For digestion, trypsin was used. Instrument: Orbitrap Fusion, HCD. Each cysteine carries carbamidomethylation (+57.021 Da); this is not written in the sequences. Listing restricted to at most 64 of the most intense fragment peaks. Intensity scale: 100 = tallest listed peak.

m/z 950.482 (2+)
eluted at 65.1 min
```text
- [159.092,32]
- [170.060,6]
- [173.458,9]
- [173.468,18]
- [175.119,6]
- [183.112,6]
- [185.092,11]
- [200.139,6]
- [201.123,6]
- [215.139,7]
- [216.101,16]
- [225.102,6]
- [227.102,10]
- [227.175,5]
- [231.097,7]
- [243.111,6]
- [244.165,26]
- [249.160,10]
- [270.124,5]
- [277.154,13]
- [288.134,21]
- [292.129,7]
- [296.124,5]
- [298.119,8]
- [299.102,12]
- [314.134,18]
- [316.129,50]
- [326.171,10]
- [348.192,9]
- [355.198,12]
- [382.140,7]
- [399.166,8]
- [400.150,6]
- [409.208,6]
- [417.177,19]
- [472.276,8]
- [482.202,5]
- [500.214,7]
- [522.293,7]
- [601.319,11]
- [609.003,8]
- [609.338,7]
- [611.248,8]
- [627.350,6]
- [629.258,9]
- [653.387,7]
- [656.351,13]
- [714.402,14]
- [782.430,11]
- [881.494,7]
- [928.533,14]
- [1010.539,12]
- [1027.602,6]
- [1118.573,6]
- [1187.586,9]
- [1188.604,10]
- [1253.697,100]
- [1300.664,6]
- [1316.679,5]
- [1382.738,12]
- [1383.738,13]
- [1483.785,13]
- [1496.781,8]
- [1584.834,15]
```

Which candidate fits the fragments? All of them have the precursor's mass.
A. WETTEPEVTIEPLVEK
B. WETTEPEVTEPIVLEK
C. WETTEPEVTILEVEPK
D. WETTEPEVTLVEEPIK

The answer is C.

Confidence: 99%
Assigned peaks:
- 159.092: imm(W)
- 183.112: int. VT-H2O
- 201.123: int. VT
- 215.139: int. TI
- 227.102: int. EP
- 227.175: int. IL
- 231.097: int. ET
- 244.165: y(2)
- 288.134: a(2)
- 298.119: b(2)-H2O
- 316.129: b(2)
- 326.171: int. PEV
- 355.198: y(3)-H2O
- 399.166: b(3)-H2O
- 417.177: b(3)
- 472.276: y(4)
- 500.214: b(4)-H2O
- 601.319: y(5)
- 627.350: y(11)++
- 629.258: b(5)-H2O
- 653.387: int. PEVTIL
- 714.402: y(6)
- 928.533: y(8)
- 1027.602: y(9)
- 1253.697: y(11)
- 1382.738: y(12)
- 1383.738: y(12) iso1
- 1483.785: y(13)
- 1584.834: y(14)